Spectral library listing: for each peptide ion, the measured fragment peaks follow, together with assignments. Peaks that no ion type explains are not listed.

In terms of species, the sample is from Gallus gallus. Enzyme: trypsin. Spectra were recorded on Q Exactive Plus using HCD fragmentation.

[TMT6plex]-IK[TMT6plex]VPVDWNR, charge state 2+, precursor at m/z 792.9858
112.087	5	immonium R-NH3
175.119	31	y(1)
230.170	61	whole tag
272.133	6	y(2)-NH3
315.257	7	a(1)
343.254	12	b(1)
458.212	6	y(3)-NH3
475.240	100	y(3)
555.868	28	b(6)++
621.860	8	y(8)++
700.512	23	b(2)
705.922	11	b(8)++
771.583	8	a(3)
783.979	8	precursor-H2O++
784.471	40	precursor-NH3++
786.385	19	y(6)
799.575	21	b(3)
885.458	8	y(7)
1110.729	48	b(6)
1242.719	10	y(8)
1410.830	13	b(8)
Certainty: near certain, 99%

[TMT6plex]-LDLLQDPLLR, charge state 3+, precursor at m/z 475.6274
101.071	15	immonium Q
158.092	4	y(1)-NH3
175.119	25	y(1)
183.149	10	int(PL-CO)
211.144	13	int(PL)
213.086	3	int(DP)
230.170	19	whole tag
244.092	4	int(QD)
249.673	10	y(4)++
271.176	7	y(2)-NH3
288.202	9	y(2)
324.228	3	int(PLL)
326.170	3	int(DPL)
343.253	6	b(1)
362.211	3	y(6)-H2O++
401.286	11	y(3)
458.280	100	b(2)
481.312	8	y(4)-NH3
498.339	100	y(4)
543.367	12	a(3)
571.364	82	b(3)
613.368	10	y(5)
656.451	5	a(4)
684.449	21	b(4)
724.400	8	y(6)-NH3
741.420	13	y(6)
Certainty: near certain, 99%

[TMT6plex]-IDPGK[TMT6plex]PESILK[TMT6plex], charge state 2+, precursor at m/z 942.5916
230.169	57	whole tag
343.254	11	b(1)
376.274	19	y(1)
458.281	53	b(2)
489.359	8	y(2)
512.336	12	int(PGK[TMT6plex])
713.954	100	y(9)++
771.461	10	y(10)++
915.574	30	y(6)
969.603	16	b(5)
1426.900	37	y(9)
Certainty: near certain, 98%